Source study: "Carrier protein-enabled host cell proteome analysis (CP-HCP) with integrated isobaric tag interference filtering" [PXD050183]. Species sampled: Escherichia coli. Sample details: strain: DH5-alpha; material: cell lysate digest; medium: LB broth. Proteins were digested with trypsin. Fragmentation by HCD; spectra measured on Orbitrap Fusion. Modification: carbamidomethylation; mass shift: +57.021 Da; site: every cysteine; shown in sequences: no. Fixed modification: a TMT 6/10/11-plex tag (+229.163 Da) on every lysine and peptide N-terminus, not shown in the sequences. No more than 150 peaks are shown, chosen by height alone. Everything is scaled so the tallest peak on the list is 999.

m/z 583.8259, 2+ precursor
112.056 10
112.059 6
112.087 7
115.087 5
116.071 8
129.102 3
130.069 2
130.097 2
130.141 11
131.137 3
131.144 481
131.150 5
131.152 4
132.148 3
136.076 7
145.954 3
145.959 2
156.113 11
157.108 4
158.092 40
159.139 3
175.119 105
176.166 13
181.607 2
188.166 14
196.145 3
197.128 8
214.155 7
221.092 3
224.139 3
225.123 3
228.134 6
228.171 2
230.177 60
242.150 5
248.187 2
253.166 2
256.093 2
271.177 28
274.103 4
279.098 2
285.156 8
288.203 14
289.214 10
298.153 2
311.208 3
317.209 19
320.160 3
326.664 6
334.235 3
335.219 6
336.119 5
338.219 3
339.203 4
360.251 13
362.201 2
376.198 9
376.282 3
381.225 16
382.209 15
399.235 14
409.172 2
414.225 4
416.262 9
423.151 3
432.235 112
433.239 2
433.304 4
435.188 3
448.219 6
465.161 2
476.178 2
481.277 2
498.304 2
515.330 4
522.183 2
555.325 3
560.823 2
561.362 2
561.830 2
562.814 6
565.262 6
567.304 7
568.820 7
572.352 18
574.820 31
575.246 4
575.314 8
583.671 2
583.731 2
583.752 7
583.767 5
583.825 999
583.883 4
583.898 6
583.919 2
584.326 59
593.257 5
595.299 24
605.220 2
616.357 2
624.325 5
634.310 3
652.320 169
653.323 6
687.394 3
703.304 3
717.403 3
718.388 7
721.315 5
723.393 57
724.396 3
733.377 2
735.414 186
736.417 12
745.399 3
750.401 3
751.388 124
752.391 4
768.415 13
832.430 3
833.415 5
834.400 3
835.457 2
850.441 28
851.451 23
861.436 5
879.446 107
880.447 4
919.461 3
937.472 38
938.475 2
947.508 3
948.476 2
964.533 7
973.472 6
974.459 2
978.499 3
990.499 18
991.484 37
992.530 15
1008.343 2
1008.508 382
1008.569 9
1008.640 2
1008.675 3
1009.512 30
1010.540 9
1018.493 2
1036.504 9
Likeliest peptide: SDYGVQLR
Probability: 99%
Mods: only the fixed ones
Calculated mass: 1165.6294 Da
Bond coverage: 7 of 7
Source protein: Small ribosomal subunit protein uS4 (rpsD, P0A7W0)
Protein's organism: Escherichia coli
Cleavage: one end was not made by the enzyme
Stretches of unproven order: none
Ions assigned:
583.825 → parent^2
131.144 → tag reporter
735.414 → y6
652.320 → b4
751.388 → b5
879.446 → b6
175.119 → y1
158.092 → y1-17
574.820 → parent-18^2
850.441 → y7
271.177 → y2-17
595.299 → b3
851.451 → a6
572.352 → y5
992.530 → b7
288.203 → y2
399.235 → y3-17
736.417 → y6 iso1
130.141 → tag reporter
416.262 → y3
285.156 → int(GVQ)
575.314 → parent-17^2
718.388 → y6-17
567.304 → a3
112.087 → imm R-17
136.076 → imm Y
964.533 → a7
214.155 → int(QL-28)
653.323 → b4 iso1
228.134 → int(VQ)
448.219 → int(YGVQ)
242.150 → int(QL)
833.415 → y7-17
336.119 → int(DYG)
131.150 → tag reporter
861.436 → b6-18
515.330 → y4
880.447 → b6 iso1
157.108 → y1-18
752.391 → b5 iso1
435.188 → int(DYGV)
634.310 → b4-18
131.137 → tag reporter
132.148 → tag reporter iso1
555.325 → y5-17
832.430 → y7-18
320.160 → int(YGV)
221.092 → int(YG)
733.377 → b5-18
498.304 → y4-17
279.098 → int(DY)